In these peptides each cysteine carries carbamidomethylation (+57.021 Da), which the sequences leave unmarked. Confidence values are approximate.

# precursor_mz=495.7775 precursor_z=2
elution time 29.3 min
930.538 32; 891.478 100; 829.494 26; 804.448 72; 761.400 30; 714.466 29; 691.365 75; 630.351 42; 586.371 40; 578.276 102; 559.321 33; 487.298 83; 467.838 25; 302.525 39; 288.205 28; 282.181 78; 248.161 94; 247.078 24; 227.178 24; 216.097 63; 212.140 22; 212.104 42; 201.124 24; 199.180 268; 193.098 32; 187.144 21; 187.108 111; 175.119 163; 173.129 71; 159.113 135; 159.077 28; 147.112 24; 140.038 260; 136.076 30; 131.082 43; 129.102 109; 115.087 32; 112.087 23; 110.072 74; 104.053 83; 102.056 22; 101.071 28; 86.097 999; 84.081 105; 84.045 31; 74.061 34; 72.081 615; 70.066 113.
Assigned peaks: 147.112 (y1), 248.161 (y2), 578.276 (y5), 691.365 (y6), 804.448 (y7), 891.478 (y8), 187.108 (b2), 129.102 (y1-18), 282.181 (b3-18), 159.113 (a2), 173.129 (SL-28 internal), 201.124 (SL internal), 216.097 (NT internal), 72.081 (imm. V), 74.061 (imm. T), 84.081 (imm. K-17), 86.097 (imm. L/I)
Top hit: VSLINTDTK (prob. 99%)
Modified residues: none
Measured neutral mass: 989.540 Da
Probable co-eluting peptide: LLTNNTDKVAQLR, charge 3, m/z 495.95; its peaks: 175.119 (y1), 227.178 (b2), 288.205 (y2), 487.298 (y4), 586.371 (y5), 714.466 (y6), 829.494 (y7), 930.538 (y8)

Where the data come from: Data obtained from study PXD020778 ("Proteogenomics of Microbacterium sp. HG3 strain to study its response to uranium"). Taxon: Microbacterium sp. Experimental condition: strain: HG3. The digest was prepared with trypsin. The measurements were made on Q Exactive HF.